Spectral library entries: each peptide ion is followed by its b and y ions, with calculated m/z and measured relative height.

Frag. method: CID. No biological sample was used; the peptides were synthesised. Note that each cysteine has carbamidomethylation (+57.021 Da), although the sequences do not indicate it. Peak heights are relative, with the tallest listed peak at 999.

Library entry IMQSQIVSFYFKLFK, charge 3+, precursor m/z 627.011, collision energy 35
204.136 | 1 [y3^2]; 245.132 | 59 [b2]; 268.184 | 5 [y4^2]; 294.181 | 5 [y2]; 341.718 | 9 [y5^2]; 373.190 | 20 [b3];
407.265 | 7 [y3]; 423.250 | 11 [y6^2]; 460.222 | 14 [b4]; 535.360 | 24 [y4]; 540.300 | 67 [y8^2]; 588.281 | 26 [b5];
589.834 | 98 [y9^2]; 646.376 | 18 [y10^2]; 682.429 | 14 [y5]; 701.365 | 29 [b6]; 710.405 | 32 [y11^2]; 753.921 | 212 [y12^2];
793.426 | 15 [b13^2]; 800.433 | 23 [b7]; 817.951 | 999 [y13^2]; 845.492 | 15 [y6]; 866.960 | 21 [b14^2]; 883.471 | 209 [y14^2];
887.466 | 6 [b8]; 992.560 | 10 [y7]; 1034.534 | 5 [b9]; 1079.592 | 12 [y8]; 1178.661 | 3 [y9]; 1197.597 | 1 [b10];
1344.666 | 1 [b11]; 1472.761 | 1 [b12]

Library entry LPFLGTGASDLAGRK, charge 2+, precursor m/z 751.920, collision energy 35
211.144 | 3 [b2]; 303.214 | 26 [y2]; 358.213 | 313 [b3]; 360.235 | 39 [y3]; 373.711 | 6 [y7^2]; 409.230 | 3 [y8^2];
431.272 | 91 [y4]; 437.741 | 8 [y9^2]; 471.297 | 147 [b4]; 488.265 | 22 [y10^2]; 516.775 | 103 [y11^2]; 528.318 | 64 [b5];
544.357 | 418 [y5]; 573.317 | 317 [y12^2]; 629.366 | 92 [b6]; 646.852 | 408 [y13^2]; 659.383 | 168 [y6]; 678.867 | 274 [b14^2];
686.387 | 267 [b7]; 695.378 | 999 [y14^2]; 746.416 | 82 [y7]; 757.424 | 9 [b8]; 817.453 | 132 [y8]; 844.456 | 18 [b9];
874.474 | 324 [y9]; 959.483 | 250 [b10]; 975.522 | 217 [y10]; 1032.543 | 725 [y11]; 1072.567 | 34 [b11]; 1143.604 | 29 [b12];
1145.627 | 250 [y12]; 1200.626 | 18 [b13]; 1292.696 | 153 [y13]; 1356.727 | 57 [b14]; 1389.749 | 7 [y14]

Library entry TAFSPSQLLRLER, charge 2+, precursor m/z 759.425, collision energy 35
304.162 | 57 [y2]; 320.160 | 79 [b3]; 400.261 | 61 [y6^2]; 407.193 | 56 [b4]; 417.246 | 199 [y3]; 464.290 | 41 [y7^2];
504.245 | 26 [b5]; 507.806 | 19 [y8^2]; 556.333 | 648 [y9^2]; 573.347 | 70 [y4]; 591.277 | 158 [b6]; 599.849 | 362 [y10^2];
672.370 | 24 [b12^2]; 673.383 | 364 [y11^2]; 686.431 | 102 [y5]; 708.902 | 205 [y12^2]; 719.336 | 124 [b7]; 799.515 | 73 [y6];
832.420 | 36 [b8]; 927.573 | 52 [y7]; 945.504 | 30 [b9]; 1014.605 | 56 [y8]; 1101.605 | 162 [b10]; 1111.658 | 149 [y9];
1198.690 | 46 [y10]; 1214.689 | 78 [b11]; 1343.732 | 999 [b12]; 1345.759 | 40 [y11]

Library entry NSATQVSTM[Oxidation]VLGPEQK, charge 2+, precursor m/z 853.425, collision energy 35
273.119 | 10 [b3]; 275.171 | 33 [y2]; 374.167 | 20 [b4]; 404.214 | 11 [y3]; 459.242 | 2 [y8^2]; 501.267 | 311 [y4];
502.226 | 81 [b5]; 553.282 | 1 [y10^2]; 558.288 | 999 [y5]; 601.294 | 125 [b6]; 666.845 | 8 [y12^2]; 671.372 | 314 [y6];
688.326 | 27 [b7]; 717.369 | 40 [y13^2]; 752.887 | 31 [y14^2]; 770.441 | 98 [y7]; 789.374 | 24 [b8]; 796.403 | 11 [y15^2];
917.476 | 72 [y8]; 936.409 | 44 [b9]; 1018.524 | 159 [y9]; 1035.478 | 151 [b10]; 1105.556 | 480 [y10]; 1148.562 | 548 [b11];
1204.624 | 160 [y11]; 1205.583 | 287 [b12]; 1302.636 | 6 [b13]; 1332.683 | 70 [y12]; 1431.678 | 33 [b14]; 1433.730 | 40 [y13];
1504.768 | 6 [y14]; 1559.737 | 30 [b15]

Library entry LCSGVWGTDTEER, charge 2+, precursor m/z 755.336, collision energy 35
274.122 | 57 [b2]; 304.162 | 36 [y2]; 361.154 | 22 [b3]; 375.667 | 3 [y6^2]; 404.178 | 58 [y7^2]; 418.175 | 18 [b4];
433.204 | 19 [y3]; 497.217 | 15 [y8^2]; 517.244 | 183 [b5]; 534.252 | 114 [y4]; 575.262 | 5 [y10^2]; 618.778 | 19 [y11^2];
649.279 | 95 [y5]; 698.794 | 59 [y12^2]; 703.323 | 241 [b6]; 750.326 | 7 [y6]; 760.345 | 7 [b7]; 807.348 | 665 [y7];
861.392 | 25 [b8]; 976.419 | 59 [b9]; 993.427 | 999 [y8]; 1077.467 | 13 [b10]; 1092.496 | 55 [y9]; 1149.517 | 112 [y10];
1206.510 | 29 [b11]; 1236.549 | 367 [y11]; 1335.552 | 20 [b12]; 1396.580 | 3 [y12]

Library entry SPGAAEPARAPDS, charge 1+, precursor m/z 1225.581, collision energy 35
389.167 | 1 [y4]; 513.230 | 5 [b6]; 545.268 | 11 [y5]; 610.283 | 2 [b7]; 616.305 | 1 [y6]; 681.320 | 3 [b8];
713.358 | 208 [y7]; 837.421 | 69 [b9]; 842.400 | 6 [y8]; 908.458 | 43 [b10]; 913.437 | 12 [y9]; 984.474 | 33 [y10];
1005.511 | 8 [b11]; 1041.496 | 710 [y11]; 1120.538 | 999 [b12]; 1138.549 | 77 [y12]

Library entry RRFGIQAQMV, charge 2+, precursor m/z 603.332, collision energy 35
249.127 | 92 [y2]; 313.210 | 66 [b2]; 315.695 | 44 [b5^2]; 377.185 | 28 [y3]; 379.725 | 170 [b6^2]; 415.243 | 999 [b7^2];
448.222 | 35 [y4]; 460.278 | 34 [b3]; 479.272 | 746 [b8^2]; 517.299 | 37 [b4]; 544.793 | 833 [b9^2]; 576.281 | 73 [y5];
630.383 | 40 [b5]; 689.365 | 9 [y6]; 746.387 | 5 [y7]; 758.442 | 25 [b6]; 829.479 | 27 [b7]; 893.455 | 37 [y8];
957.538 | 26 [b8]; 1049.556 | 69 [y9]; 1088.578 | 3 [b9]

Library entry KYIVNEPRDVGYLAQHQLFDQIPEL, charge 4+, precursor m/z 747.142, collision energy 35
261.145 | 10 [y2]; 292.166 | 1 [b2]; 358.197 | 999 [y3]; 372.533 | 1 [b9^3]; 405.250 | 1 [b3]; 471.281 | 51 [y4];
504.318 | 8 [b4]; 516.612 | 2 [b13^3]; 540.291 | 2 [b14^3]; 558.296 | 6 [b9^2]; 599.340 | 7 [y5]; 607.830 | 4 [b10^2];
618.361 | 2 [b5]; 620.322 | 2 [y10^2]; 628.664 | 2 [b16^3]; 636.341 | 1 [b11^2]; 671.350 | 32 [b17^3]; 684.351 | 5 [y11^2];
709.044 | 95 [b18^3]; 714.367 | 81 [y6]; 714.704 | 81 [y18^3]; 717.872 | 9 [b12^2]; 719.870 | 11 [y12^2]; 758.067 | 101 [b19^3];
774.414 | 3 [b13^2]; 796.410 | 90 [b20^3]; 809.933 | 6 [b14^2]; 839.096 | 467 [b21^3]; 861.435 | 43 [y7]; 873.962 | 10 [b15^2];
876.790 | 71 [b22^3]; 886.454 | 4 [y15^2]; 909.141 | 117 [b23^3]; 935.989 | 2 [y16^2]; 942.492 | 22 [b16^2]; 974.519 | 2 [y8];
993.502 | 1 [y17^2]; 1000.557 | 2 [b8]; 1006.521 | 9 [b17^2]; 1063.063 | 29 [b18^2]; 1071.553 | 1 [y18^2]; 1102.578 | 3 [y9];
1115.584 | 1 [b9]; 1136.597 | 27 [b19^2]; 1194.111 | 27 [b20^2]; 1214.653 | 1 [b10]; 1258.140 | 147 [b21^2]; 1271.674 | 2 [b11];
1314.682 | 10 [b22^2]; 1367.695 | 1 [y11]; 1434.738 | 1 [b12]

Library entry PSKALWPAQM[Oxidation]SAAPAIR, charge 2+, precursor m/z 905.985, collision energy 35
288.203 | 4 [y2]; 313.187 | 41 [b3]; 359.240 | 5 [y3]; 384.224 | 28 [b4]; 426.242 | 5 [b8^2]; 456.293 | 89 [y4];
490.272 | 1 [b9^2]; 497.308 | 81 [b5]; 516.269 | 3 [y10^2]; 527.330 | 36 [y5]; 564.795 | 7 [y11^2]; 598.367 | 12 [y6];
607.305 | 4 [b11^2]; 657.835 | 23 [y12^2]; 678.342 | 5 [b13^2]; 683.388 | 501 [b6]; 685.399 | 30 [y7]; 714.377 | 3 [y13^2];
762.387 | 11 [b15^2]; 780.440 | 18 [b7]; 813.943 | 53 [y15^2]; 832.435 | 46 [y8]; 851.477 | 54 [b8]; 857.459 | 21 [y16^2];
960.493 | 26 [y9]; 979.536 | 22 [b9]; 1031.530 | 29 [y10]; 1126.571 | 13 [b10]; 1128.583 | 999 [y11]; 1213.603 | 9 [b11];
1284.641 | 30 [b12]; 1314.662 | 261 [y12]; 1355.678 | 95 [b13]; 1427.746 | 73 [y13]; 1452.730 | 4 [b14]; 1498.783 | 50 [y14];
1523.767 | 6 [b15]; 1626.878 | 1 [y15]; 1636.852 | 30 [b16]; 1713.911 | 1 [y16]